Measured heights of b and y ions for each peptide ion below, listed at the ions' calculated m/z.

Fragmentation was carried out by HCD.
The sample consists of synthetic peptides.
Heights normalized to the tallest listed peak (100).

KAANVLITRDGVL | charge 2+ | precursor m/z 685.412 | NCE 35
132.102	6	y1
200.139	12	b2
271.176	16	b3
385.219	5	b4
484.288	11	b5
541.819	5	b10^2
559.320	8	y5
570.330	7	b11^2
597.372	8	b6
619.864	7	b12^2
660.367	30	y6
710.456	4	b7
773.452	54	y7
886.536	100	y8
985.604	31	y9
1082.632	5	b10
1099.647	29	y10
1170.684	54	y11
1241.721	41	y12

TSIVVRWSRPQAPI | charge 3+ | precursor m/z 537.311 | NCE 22
132.102	5	y1
189.087	26	b2
229.155	33	y2
300.192	2	y3
302.171	4	b3
401.239	1	b4
525.303	2	y5
555.812	3	y9^2
605.346	18	y10^2
654.880	62	y11^2
655.870	11	b11^2
691.389	64	b12^2
711.422	100	y12^2
754.938	26	y13^2
842.488	1	b7

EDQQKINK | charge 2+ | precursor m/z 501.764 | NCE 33
147.113	100	y1
245.077	5	b2
261.156	44	y2
374.240	17	y3
437.243	10	y7^2
502.335	29	y4
629.289	10	b5
630.393	11	y5
742.373	10	b6
758.452	8	y6
856.416	11	b7
873.479	5	y7

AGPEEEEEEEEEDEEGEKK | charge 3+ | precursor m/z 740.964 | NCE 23
129.066	20	b2
355.161	20	b4
484.204	20	b5
740.302	50	y12^2
804.823	40	y13^2
869.345	90	y14^2
933.866	100	y15^2
998.387	40	y16^2
1046.914	50	y17^2
1075.424	10	y18^2

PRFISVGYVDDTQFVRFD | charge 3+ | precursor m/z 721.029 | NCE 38
134.045	21	y1
254.161	16	b2
281.113	11	y2
401.230	6	b3
437.214	44	y3
514.314	13	b4
536.283	38	y4
601.346	22	b5
683.351	56	y5
700.414	15	b6
757.436	100	b7
811.410	21	y6
912.457	31	y7
920.499	55	b8
1019.567	7	b9
1027.484	17	y8
1142.511	32	y9
1241.580	7	y10